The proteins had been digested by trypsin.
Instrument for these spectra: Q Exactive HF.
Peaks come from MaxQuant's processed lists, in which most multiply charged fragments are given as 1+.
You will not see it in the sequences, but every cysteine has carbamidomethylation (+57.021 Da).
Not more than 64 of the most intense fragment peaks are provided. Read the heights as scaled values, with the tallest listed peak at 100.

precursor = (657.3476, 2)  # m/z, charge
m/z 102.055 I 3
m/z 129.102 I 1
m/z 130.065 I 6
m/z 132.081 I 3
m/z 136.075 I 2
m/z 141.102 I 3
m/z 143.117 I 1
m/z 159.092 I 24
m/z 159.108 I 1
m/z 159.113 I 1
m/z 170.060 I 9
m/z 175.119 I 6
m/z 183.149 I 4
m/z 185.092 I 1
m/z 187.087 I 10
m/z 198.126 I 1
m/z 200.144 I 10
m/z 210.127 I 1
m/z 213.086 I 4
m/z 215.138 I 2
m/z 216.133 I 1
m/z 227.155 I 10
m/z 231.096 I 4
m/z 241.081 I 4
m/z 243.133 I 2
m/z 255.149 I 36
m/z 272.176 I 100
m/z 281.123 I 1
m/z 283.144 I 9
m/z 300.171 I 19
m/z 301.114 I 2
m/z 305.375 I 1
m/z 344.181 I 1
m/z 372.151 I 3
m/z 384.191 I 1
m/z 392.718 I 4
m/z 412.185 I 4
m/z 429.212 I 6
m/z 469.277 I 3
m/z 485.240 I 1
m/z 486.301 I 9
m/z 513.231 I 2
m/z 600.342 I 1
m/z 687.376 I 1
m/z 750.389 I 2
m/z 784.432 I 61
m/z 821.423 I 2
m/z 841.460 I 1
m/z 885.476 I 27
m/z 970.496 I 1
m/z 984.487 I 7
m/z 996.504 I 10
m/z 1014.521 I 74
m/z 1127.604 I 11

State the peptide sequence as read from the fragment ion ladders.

Neutral precursor mass: 1312.681 Da, from m/z 657.3476 at charge 2+.

y ions in order from the C-terminus, measured from water plus a proton (19.018):
y1 175.119: +156.101 = R
y? 486.301: +311.182 = residues not identified by this step
y? 600.342: +114.041 = N
y? 687.376: +87.034 = S
y? 784.432: +97.056 = P
y? 885.476: +101.044 = T
y? 1014.521: +129.045 = E
y? 1127.604: +113.083 = L/I
Step from the final y ion to the whole peptide (MH+): 186.08 = W

b series, reading in from the N-terminus, initial value a proton (1.007):
b2 300.171: +299.164 = tentatively L/I + W, order unknown
b3 429.212: +129.041 = E

Together the steps give WLETPSN[311.182]R, with each open stretch written as its mass. Read L as L or I.

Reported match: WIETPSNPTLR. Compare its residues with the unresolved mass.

311.182: PTL, 311.185 by calculation
Total: 1312.678 Da calculated, 1312.681 Da from the precursor.

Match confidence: 0.99
Labelled peaks:
175.119	y1
486.301	y4
600.342	y5
687.376	y6
784.432	y7
392.718	y7^2
885.476	y8
1014.521	y9
1127.604	y10
300.171	b2
429.212	b3
469.277	y4-NH3
996.504	y9-H2O
272.176	a2
185.092	internal PS
213.086	internal ET-H2O
215.138	internal TL
231.096	internal ET
243.133	internal IE
344.181	internal IET
102.055	imm. E
159.092	imm. W